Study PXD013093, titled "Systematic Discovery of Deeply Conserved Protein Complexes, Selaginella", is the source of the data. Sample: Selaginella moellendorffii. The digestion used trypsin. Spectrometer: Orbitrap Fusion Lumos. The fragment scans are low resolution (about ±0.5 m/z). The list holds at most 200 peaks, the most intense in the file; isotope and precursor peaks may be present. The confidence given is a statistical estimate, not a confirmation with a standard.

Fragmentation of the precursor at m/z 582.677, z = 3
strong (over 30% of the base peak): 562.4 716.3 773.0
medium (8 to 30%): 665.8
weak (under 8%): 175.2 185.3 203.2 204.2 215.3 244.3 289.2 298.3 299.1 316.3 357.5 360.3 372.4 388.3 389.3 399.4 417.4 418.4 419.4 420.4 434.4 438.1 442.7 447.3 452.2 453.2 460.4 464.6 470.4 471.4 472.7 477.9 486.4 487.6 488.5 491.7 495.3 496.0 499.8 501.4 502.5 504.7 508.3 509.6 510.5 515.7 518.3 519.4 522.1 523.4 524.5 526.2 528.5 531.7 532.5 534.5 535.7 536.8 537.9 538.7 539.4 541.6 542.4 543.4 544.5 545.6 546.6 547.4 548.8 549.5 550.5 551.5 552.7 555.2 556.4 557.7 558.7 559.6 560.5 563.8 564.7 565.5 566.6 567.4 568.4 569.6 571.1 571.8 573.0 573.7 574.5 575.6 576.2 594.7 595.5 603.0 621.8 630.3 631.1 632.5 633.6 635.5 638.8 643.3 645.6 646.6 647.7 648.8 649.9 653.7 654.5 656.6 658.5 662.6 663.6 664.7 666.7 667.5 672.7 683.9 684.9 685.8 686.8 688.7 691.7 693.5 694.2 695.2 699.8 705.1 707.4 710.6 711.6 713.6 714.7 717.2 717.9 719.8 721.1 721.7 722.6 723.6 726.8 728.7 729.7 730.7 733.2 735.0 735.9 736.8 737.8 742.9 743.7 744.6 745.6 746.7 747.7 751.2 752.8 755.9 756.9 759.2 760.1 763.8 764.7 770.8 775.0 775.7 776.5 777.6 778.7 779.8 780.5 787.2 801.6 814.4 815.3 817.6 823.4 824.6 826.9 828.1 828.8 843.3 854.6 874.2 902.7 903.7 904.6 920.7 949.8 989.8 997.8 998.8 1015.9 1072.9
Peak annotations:
m/z 773.0: y16^2+
m/z 716.3: y15^2+
m/z 665.8: y14^2+
m/z 630.3: y13^2+
m/z 823.4: y17^2+
Interpretation: TTLTAALTFIGIGGGKPK
P(correct): 90%
Modified residues: none; Elemental formula: C80H136N20O23; Theoretical neutral mass: 1745.0087 Da; Share of listed intensity explained: 49%; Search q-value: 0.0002; Precursor neutral mass: 1745.009 Da; Stretches of unproven order: A6-K18